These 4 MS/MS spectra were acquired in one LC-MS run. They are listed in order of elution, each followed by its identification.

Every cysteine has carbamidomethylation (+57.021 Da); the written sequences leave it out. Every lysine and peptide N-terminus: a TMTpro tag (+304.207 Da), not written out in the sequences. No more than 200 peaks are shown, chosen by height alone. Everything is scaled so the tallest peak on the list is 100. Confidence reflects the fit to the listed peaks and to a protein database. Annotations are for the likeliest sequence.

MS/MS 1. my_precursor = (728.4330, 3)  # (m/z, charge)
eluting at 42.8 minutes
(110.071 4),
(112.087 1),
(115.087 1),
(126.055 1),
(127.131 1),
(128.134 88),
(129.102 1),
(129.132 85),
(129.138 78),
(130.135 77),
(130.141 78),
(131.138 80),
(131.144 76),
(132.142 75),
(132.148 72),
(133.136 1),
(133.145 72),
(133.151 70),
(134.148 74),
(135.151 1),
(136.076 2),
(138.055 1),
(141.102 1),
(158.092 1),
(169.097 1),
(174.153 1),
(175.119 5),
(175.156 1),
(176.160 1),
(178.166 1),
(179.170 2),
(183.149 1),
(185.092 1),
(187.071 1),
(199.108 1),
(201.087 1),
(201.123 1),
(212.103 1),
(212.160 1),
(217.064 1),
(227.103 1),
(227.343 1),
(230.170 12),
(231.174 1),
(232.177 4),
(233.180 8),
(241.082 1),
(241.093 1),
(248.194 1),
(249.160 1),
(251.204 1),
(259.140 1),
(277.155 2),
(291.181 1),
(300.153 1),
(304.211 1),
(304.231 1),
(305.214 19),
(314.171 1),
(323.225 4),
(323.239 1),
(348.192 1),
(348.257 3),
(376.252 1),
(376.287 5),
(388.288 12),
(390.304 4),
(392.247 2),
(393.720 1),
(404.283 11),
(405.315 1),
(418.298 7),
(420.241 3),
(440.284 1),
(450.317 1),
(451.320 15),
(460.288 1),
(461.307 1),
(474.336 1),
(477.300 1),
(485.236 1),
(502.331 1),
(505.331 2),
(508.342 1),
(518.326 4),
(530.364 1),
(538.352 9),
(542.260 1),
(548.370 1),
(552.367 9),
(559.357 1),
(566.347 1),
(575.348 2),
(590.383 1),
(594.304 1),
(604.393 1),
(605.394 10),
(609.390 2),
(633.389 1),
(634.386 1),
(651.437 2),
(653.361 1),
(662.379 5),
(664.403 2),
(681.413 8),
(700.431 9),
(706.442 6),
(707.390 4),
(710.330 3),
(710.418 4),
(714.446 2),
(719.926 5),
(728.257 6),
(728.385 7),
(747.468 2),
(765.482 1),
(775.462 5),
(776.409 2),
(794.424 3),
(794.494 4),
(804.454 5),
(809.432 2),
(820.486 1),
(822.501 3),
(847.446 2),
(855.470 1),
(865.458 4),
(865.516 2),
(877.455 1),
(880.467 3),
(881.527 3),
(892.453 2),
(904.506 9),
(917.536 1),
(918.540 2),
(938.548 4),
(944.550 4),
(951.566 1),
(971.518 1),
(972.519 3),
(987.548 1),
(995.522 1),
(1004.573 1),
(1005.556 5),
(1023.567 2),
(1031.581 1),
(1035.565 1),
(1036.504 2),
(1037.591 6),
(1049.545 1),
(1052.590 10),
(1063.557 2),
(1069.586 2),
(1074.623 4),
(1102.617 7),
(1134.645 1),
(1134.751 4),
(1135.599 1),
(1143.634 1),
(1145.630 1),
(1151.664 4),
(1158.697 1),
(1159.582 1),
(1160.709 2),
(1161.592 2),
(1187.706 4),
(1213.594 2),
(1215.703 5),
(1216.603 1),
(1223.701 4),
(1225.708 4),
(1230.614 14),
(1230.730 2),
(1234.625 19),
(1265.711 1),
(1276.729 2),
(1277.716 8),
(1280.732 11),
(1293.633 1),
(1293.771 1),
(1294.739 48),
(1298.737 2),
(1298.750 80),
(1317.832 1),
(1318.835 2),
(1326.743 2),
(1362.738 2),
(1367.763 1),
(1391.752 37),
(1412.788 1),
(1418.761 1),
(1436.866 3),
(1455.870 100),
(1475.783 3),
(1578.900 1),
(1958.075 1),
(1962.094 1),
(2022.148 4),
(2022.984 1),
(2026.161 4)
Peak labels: 451.320 [y1]; 508.342 [y2]; 605.394 [y3]; 1134.751 [y5]; 1318.835 [y7]; 420.241 [b1]; 594.304 [b3]; 707.390 [b4]; 794.424 [b5]; 865.458 [b6]; 1049.545 [b8]; 1578.900 [b10]; 776.409 [b5-H2O]; 847.446 [b6-H2O]; 392.247 [a1]; 305.214 [intact tag]; 127.131 [reporter ion]; 128.134 [reporter ion]; 129.132 [reporter ion]; 129.138 [reporter ion]; 130.135 [reporter ion]; 130.141 [reporter ion]; 131.138 [reporter ion]; 131.144 [reporter ion]; 132.142 [reporter ion]; 132.148 [reporter ion]; 133.136 [reporter ion]; 133.145 [reporter ion]; 133.151 [reporter ion]; 134.148 [reporter ion]; 135.151 [reporter ion]
Top candidate: DSSLSAPSPKPGK (prob. 0.90)
Formula: C78[13C]21H166N18[15N]6O29
Share of listed intensity explained: 59%
Precursor neutral mass: 2182.277 Da

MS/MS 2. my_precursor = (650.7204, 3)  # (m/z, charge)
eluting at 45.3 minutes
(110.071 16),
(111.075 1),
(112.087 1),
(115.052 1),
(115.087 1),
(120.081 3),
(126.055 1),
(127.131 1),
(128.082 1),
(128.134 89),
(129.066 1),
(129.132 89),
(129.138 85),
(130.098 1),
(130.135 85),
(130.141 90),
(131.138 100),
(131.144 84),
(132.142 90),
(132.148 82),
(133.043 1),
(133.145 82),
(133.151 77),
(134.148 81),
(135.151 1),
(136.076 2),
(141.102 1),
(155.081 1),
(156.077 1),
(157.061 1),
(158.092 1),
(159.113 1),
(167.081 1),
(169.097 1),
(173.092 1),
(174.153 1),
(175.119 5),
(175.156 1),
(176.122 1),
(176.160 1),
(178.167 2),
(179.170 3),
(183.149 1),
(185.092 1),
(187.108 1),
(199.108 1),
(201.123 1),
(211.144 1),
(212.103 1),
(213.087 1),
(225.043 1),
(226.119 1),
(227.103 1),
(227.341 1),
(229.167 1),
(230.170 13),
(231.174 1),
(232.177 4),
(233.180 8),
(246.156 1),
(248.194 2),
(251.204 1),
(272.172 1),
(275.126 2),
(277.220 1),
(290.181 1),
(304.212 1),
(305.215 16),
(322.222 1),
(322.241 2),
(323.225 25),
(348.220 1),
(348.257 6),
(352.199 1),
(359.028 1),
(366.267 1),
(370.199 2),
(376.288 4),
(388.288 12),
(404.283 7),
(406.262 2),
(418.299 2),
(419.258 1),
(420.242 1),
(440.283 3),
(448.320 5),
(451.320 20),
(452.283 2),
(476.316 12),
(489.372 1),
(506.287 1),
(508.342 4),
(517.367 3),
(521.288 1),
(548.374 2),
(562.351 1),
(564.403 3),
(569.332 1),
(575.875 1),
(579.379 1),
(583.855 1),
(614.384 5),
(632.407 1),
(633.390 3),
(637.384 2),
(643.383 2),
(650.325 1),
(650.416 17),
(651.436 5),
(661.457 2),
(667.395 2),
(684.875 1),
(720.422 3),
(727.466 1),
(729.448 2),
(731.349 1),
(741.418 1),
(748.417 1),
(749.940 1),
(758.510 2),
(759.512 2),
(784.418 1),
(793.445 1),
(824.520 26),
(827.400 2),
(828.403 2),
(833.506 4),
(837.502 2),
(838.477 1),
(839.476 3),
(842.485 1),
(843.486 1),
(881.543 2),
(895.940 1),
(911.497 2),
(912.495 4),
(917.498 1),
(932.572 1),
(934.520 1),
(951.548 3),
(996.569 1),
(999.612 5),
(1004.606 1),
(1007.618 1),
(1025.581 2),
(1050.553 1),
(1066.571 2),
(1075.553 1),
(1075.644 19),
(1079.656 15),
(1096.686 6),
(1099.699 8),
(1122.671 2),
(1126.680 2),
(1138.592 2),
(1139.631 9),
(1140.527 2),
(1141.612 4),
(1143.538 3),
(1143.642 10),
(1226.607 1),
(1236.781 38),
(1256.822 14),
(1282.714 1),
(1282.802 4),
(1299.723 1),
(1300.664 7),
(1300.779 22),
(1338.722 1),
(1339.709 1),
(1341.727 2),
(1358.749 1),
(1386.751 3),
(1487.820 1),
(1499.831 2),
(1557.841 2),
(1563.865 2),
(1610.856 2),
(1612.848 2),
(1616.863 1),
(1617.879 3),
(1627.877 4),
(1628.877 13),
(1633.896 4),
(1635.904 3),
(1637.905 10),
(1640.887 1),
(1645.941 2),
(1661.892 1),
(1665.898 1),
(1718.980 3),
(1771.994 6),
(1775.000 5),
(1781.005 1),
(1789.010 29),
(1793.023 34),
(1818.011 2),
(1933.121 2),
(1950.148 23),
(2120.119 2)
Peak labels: 451.320 [y1]; 564.403 [y2]; 837.502 [y5]; 419.258 [y5²⁺]; 951.548 [y6]; 1066.571 [y7]; 749.940 [y8²⁺]; 452.283 [b1]; 999.612 [b3]; 1299.723 [b6]; 1386.751 [b7]; 1499.831 [b8]; 934.520 [y6-NH3]; 684.875 [b7-H2O²⁺]; 741.418 [b8-H2O²⁺]; 1358.749 [a7]; 1950.148 [precursor]; 120.081 [immonium F]; 305.215 [intact tag]; 127.131 [reporter ion]; 128.134 [reporter ion]; 129.132 [reporter ion]; 129.138 [reporter ion]; 130.135 [reporter ion]; 130.141 [reporter ion]; 131.138 [reporter ion]; 131.144 [reporter ion]; 132.142 [reporter ion]; 132.148 [reporter ion]; 133.145 [reporter ion]; 133.151 [reporter ion]; 134.148 [reporter ion]; 135.151 [reporter ion]
Top candidate: FKDNGESIK (prob. 0.90)
Formula: C69[13C]21H147N15[15N]6O25
Share of listed intensity explained: 65%
Organism: Rattus norvegicus
Precursor neutral mass: 1949.139 Da

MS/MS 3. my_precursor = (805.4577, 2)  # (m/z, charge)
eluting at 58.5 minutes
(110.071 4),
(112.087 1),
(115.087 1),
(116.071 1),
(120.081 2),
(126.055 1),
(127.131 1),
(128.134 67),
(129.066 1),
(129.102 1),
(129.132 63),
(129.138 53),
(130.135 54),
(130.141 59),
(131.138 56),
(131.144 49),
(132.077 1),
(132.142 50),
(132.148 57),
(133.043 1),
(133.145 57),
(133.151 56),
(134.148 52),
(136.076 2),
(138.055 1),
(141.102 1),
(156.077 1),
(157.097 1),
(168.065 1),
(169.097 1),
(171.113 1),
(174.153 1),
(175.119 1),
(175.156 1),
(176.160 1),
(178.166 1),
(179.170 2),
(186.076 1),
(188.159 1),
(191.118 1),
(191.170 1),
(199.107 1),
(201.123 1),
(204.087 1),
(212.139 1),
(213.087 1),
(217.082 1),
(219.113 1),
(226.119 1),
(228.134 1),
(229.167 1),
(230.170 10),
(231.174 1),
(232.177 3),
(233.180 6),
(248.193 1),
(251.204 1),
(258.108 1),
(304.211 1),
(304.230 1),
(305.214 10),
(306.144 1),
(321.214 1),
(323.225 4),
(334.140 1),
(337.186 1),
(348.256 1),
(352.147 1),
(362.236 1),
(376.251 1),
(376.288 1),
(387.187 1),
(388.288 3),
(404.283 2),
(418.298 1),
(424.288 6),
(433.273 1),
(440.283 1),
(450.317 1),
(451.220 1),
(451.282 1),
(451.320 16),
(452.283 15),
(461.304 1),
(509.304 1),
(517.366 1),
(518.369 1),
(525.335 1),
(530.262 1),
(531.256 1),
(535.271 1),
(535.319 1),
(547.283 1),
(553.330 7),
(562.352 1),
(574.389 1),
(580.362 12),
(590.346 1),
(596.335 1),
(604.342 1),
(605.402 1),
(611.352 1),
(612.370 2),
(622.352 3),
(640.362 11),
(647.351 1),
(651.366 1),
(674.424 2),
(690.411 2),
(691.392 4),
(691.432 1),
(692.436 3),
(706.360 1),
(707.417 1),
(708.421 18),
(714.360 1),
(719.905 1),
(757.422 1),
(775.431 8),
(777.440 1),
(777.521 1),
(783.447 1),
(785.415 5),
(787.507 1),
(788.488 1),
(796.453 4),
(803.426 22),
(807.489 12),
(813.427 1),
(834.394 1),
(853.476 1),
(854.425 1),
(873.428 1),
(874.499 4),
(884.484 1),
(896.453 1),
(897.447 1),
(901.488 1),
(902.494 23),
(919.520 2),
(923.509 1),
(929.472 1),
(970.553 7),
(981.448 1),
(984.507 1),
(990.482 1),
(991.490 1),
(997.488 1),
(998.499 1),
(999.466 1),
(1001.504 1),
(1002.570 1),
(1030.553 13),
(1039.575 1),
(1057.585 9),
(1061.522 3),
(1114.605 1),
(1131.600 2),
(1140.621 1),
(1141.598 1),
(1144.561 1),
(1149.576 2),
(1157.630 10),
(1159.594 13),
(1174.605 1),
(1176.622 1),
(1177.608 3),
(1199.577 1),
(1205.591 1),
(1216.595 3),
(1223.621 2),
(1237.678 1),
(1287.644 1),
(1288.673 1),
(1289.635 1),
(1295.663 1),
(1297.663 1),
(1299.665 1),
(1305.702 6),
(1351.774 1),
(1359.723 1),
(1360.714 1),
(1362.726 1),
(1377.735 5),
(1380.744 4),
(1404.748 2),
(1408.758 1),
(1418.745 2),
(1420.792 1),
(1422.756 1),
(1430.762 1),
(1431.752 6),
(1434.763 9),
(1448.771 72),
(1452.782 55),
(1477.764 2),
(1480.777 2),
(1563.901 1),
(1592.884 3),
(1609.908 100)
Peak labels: 451.320 [y1]; 580.362 [y2]; 708.421 [y3]; 807.489 [y4]; 970.553 [y5]; 1057.585 [y6]; 452.283 [b1]; 553.330 [b2]; 640.362 [b3]; 803.426 [b4]; 902.494 [b5]; 1030.553 [b6]; 1159.594 [b7]; 562.352 [y2-H2O]; 690.411 [y3-H2O]; 691.392 [y3-NH3]; 1039.575 [y6-H2O]; 1140.621 [y7-H2O]; 535.319 [b2-H2O]; 622.352 [b3-H2O]; 785.415 [b4-H2O]; 884.484 [b5-H2O]; 424.288 [a1]; 525.335 [a2]; 612.370 [a3]; 775.431 [a4]; 874.499 [a5]; 1131.600 [a7]; 796.453 [precursor-H2O²⁺]; 1609.908 [precursor]; 451.220 [int. TSYV]; 120.081 [immonium F]; 136.076 [immonium Y]; 305.214 [intact tag]; 127.131 [reporter ion]; 128.134 [reporter ion]; 129.132 [reporter ion]; 129.138 [reporter ion]; 130.135 [reporter ion]; 130.141 [reporter ion]; 131.138 [reporter ion]; 131.144 [reporter ion]; 132.142 [reporter ion]; 132.148 [reporter ion]; 133.145 [reporter ion]; 133.151 [reporter ion]; 134.148 [reporter ion]
Top candidate: FTSYVQEK (prob. 0.99)
Formula: C62[13C]14H118N12[15N]4O21
Share of listed intensity explained: 77%
Organism: Rattus norvegicus
Precursor neutral mass: 1608.901 Da

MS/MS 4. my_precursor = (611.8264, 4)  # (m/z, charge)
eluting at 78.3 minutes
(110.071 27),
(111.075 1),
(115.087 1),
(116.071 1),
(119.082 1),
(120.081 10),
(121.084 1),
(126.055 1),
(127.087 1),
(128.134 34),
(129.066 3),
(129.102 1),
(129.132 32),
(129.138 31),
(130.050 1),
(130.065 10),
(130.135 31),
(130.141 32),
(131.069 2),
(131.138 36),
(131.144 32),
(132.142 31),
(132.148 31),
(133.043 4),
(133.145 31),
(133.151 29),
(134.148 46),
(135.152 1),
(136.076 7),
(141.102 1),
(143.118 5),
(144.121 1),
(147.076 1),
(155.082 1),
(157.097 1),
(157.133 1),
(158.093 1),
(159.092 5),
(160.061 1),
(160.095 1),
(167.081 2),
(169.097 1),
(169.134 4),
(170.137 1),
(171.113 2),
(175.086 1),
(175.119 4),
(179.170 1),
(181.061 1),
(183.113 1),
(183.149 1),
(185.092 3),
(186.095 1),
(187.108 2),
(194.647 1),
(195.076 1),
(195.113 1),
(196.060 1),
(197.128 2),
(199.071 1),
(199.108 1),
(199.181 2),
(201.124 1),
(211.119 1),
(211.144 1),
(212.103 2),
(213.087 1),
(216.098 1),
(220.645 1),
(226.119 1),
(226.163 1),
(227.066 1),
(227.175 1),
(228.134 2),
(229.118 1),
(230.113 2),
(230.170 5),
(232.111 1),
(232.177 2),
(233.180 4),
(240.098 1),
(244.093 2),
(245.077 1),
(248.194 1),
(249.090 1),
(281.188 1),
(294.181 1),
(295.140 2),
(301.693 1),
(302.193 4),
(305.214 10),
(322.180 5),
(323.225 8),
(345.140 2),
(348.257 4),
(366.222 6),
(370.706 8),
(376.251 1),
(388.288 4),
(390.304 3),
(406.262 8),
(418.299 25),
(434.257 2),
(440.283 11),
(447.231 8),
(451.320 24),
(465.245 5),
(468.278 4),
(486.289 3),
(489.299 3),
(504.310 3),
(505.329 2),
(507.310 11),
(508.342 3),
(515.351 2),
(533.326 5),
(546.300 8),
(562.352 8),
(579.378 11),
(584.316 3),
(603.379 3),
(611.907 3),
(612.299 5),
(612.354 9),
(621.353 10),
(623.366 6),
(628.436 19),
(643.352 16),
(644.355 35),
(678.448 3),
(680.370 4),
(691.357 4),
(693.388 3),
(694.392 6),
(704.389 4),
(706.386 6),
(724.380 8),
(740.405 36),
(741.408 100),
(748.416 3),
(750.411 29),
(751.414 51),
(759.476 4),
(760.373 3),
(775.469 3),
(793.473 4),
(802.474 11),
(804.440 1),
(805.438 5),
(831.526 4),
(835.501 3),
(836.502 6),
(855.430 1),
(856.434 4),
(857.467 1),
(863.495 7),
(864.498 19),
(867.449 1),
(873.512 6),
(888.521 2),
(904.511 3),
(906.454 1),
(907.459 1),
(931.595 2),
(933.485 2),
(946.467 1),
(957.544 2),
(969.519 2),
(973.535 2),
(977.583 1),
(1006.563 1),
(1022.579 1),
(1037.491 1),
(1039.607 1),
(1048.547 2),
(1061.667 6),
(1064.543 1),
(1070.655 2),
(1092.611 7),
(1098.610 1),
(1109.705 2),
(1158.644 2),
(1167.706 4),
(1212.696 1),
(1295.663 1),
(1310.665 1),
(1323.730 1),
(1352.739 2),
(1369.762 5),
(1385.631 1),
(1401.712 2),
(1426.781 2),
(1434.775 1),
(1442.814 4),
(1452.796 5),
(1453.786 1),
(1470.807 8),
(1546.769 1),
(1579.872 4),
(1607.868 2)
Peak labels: 451.320 [y1]; 226.163 [y1²⁺]; 579.378 [y2]; 678.448 [y3]; 793.473 [y4]; 1022.579 [y6]; 418.299 [b1]; 515.351 [b2]; 628.436 [b3]; 759.476 [b4]; 888.521 [b5]; 1048.547 [b6]; 562.352 [y2-NH3]; 775.469 [y4-H2O]; 904.511 [y5-NH3]; 390.304 [a1]; 133.043 [immonium C(cam)]; 305.214 [intact tag]; 128.134 [reporter ion]; 129.132 [reporter ion]; 129.138 [reporter ion]; 130.135 [reporter ion]; 130.141 [reporter ion]; 131.138 [reporter ion]; 131.144 [reporter ion]; 132.142 [reporter ion]; 132.148 [reporter ion]; 133.145 [reporter ion]; 133.151 [reporter ion]; 134.148 [reporter ion]; 135.152 [reporter ion]
Top candidate: LPLMECVQM(+15.99)TQDVQK (prob. 0.90)
Formula: C92[13C]14H180N22[15N]4O32S3
Share of listed intensity explained: 41%
Organism: Rattus norvegicus
Precursor neutral mass: 2443.276 Da
Probable co-eluting peptide: TTWGILDPPVGNTR (3+), giving 175.119 [y1]; 447.231 [y4]; 507.310 [b2]; 546.300 [y5]; 643.352 [y6]; 693.388 [b3]; 740.405 [y7]; 750.411 [b4]; 855.430 [y8]; 863.495 [b5]

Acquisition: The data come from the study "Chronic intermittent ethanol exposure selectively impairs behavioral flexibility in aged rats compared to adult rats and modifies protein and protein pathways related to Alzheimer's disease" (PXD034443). Sample organism: Rattus norvegicus. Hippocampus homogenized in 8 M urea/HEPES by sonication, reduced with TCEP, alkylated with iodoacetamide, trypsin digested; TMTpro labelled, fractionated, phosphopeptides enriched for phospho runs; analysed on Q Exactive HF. The sample: material: hippocampus; time: aged (70 weeks old at start); tmt mix: ethanol gavage and water gavage rats; fraction: 10. The enzyme used for digestion was trypsin. Data were collected on Q Exactive HF.